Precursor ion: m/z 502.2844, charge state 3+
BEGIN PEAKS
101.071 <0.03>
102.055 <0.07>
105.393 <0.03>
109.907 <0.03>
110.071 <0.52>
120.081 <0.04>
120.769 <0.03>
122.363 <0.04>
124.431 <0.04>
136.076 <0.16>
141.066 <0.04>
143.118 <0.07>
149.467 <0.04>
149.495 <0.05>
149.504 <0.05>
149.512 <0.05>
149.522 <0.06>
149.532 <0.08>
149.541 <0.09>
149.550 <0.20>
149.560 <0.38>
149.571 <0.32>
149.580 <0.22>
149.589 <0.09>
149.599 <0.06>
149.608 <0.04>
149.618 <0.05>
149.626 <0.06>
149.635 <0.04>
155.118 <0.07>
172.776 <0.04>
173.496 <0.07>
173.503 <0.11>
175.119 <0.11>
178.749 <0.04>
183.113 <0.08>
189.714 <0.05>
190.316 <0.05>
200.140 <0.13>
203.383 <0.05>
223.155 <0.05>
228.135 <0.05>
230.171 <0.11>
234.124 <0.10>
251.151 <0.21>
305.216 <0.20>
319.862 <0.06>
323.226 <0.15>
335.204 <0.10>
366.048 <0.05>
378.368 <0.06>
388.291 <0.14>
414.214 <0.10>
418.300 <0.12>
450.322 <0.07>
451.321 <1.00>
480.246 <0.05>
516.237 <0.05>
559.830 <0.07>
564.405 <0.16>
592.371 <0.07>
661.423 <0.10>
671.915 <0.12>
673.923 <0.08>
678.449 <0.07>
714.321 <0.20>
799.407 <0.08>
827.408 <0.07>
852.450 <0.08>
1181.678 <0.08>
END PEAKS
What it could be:
- LHYNEGLNIK(+304.21) [0.99]
Mods: a TMTpro tag on K10 | Error: -3.7 ppm | Intensity explained: 39% | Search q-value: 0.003 | Order taken from the database: L1-H2, N4-G6
Peak labels:
m/z 451.321: y1 +K(+304.21)
m/z 564.405: y2 +I
m/z 678.449: y3 +N
m/z 251.151: b2 +LH
m/z 414.214: b3 +Y
m/z 714.321: b6 +NEG
m/z 827.408: b7 +L
m/z 661.423: y3-NH3
m/z 223.155: a2
m/z 799.407: a7
m/z 102.055: E immonium
m/z 110.071: H immonium
m/z 136.076: Y immonium
m/z 305.216: tag ion

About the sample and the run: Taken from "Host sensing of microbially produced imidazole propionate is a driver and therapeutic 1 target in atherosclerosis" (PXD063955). Origin (species): Mus musculus. Digestion of the proteins employed trypsin. Fragmentation by HCD; spectra measured on Orbitrap Fusion.